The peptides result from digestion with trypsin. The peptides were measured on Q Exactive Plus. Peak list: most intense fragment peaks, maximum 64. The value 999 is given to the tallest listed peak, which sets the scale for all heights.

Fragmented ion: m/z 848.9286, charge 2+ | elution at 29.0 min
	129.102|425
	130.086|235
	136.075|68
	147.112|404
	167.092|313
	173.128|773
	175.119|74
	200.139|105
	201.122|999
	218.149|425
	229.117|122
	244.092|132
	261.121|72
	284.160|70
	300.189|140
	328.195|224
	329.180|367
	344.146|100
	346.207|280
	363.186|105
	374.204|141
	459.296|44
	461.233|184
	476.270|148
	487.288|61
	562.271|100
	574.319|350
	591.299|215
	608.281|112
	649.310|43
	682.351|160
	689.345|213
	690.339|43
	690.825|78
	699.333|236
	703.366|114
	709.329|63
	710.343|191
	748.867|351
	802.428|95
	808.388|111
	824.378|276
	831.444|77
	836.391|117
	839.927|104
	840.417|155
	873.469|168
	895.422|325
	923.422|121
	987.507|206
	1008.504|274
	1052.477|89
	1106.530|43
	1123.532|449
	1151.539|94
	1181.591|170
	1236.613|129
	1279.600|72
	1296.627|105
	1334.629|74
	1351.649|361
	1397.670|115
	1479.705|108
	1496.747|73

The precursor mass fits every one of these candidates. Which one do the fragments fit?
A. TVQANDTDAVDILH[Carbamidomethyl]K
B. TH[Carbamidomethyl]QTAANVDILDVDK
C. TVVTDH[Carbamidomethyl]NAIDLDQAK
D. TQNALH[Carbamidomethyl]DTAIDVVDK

Candidate C. The b and y ion matches total 5 for A, 1 for B, 27 for C and 1 for D.

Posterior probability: 90%
What each peak is:
y1	147.112
y2	218.149
y3	346.207
y4	461.233
y5	574.319
y6	689.345
y7	802.428
y8	873.469
y9	987.507
y10	1181.591
y10^2+	591.299
y11	1296.627
y12	1397.670
y12^2+	699.333
y13	1496.747
y13^2+	748.867
b2	201.122
b3	300.189
b6	710.343
b7	824.378
b8	895.422
b9	1008.504
b10	1123.532
b10^2+	562.271
b11	1236.613
b12	1351.649
b13	1479.705
y1-H2O	129.102
y1-NH3	130.086
y2-H2O	200.139
y3-H2O	328.195
y3-NH3	329.180
y11-NH3	1279.600
y12-NH3^2+	690.825
b12-NH3	1334.629
a2	173.128
a6	682.351
parent-H2O^2+	839.927
parent-NH3^2+	840.417
internal ID	229.117
internal DQ	244.092
internal DLD	344.146